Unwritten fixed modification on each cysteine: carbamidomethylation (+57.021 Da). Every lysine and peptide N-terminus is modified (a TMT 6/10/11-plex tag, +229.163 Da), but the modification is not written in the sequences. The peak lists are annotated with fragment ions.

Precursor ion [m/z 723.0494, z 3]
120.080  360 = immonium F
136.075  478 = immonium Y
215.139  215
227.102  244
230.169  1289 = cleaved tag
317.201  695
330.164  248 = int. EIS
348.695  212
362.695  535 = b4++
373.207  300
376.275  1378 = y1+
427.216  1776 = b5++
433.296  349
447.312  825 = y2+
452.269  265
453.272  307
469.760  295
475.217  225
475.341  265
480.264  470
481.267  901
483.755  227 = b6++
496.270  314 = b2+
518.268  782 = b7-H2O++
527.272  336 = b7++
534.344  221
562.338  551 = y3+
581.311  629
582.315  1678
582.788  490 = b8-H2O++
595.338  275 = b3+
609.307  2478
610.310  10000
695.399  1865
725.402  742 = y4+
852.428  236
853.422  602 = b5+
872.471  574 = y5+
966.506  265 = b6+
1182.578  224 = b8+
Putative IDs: {"EHVEEISELFYDAK": "99%"}
Elemental formula: C93[13C]8H153N19[15N]2O31 | Error: +0.6 ppm | Backbone bonds with an ion: 12 of 13 | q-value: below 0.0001 | Species: Felis catus | Measured neutral mass: 2166.126 Da

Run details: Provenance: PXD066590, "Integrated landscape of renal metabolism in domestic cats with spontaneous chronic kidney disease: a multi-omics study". Source organism: Felis catus. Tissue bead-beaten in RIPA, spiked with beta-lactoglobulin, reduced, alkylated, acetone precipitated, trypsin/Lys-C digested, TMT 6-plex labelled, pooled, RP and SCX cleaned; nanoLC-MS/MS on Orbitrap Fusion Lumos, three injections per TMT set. The sample: material: kidney cortex. Proteolytic enzyme: trypsin. Spectrometer: Orbitrap Fusion Lumos.